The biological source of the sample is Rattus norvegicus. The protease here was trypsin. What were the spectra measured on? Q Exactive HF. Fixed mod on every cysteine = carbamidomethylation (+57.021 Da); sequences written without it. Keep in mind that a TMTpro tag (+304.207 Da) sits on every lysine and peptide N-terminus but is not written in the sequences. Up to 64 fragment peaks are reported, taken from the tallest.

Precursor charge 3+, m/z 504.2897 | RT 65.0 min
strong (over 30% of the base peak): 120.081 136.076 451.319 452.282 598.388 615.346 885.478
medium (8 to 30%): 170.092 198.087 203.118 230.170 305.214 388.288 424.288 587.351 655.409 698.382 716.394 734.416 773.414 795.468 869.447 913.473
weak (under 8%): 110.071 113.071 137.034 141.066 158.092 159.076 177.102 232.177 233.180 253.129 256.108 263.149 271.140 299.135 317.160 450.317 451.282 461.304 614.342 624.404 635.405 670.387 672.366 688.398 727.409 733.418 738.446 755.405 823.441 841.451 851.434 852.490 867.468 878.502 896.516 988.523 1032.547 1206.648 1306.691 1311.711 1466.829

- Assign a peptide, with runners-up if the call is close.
  FYTGT(-h2o)GFK 90%

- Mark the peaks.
  b1: 452.282
y1: 451.319
b2: 615.346
Y immonium: 136.076
F immonium: 120.081
y2: 598.388
a6: 885.478
y5: 795.468
whole tag: 305.214
b3: 716.394
a1: 424.288
a2: 587.351
b3-H2O: 698.382
int. GT(-h2o)G: 198.087
y3: 655.409
b6: 913.473
b4: 773.414
int. GT(-h2o): 141.066
a3: 688.398
int. GT(-h2o)-CO: 113.071
y6: 896.516
b4-H2O: 755.405
y4: 738.446
int. TG: 159.076
int. TGT(-h2o)G: 299.135
y6-H2O: 878.502

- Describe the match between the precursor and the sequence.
  The calculated m/z is 504.2898, so the error is -0.3 ppm.

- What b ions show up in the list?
  b1, b2, b3, b4 and b6.

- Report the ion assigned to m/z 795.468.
  It is y5 at m/z 795.468: the last 5 residues (GTGFK), charge 1+.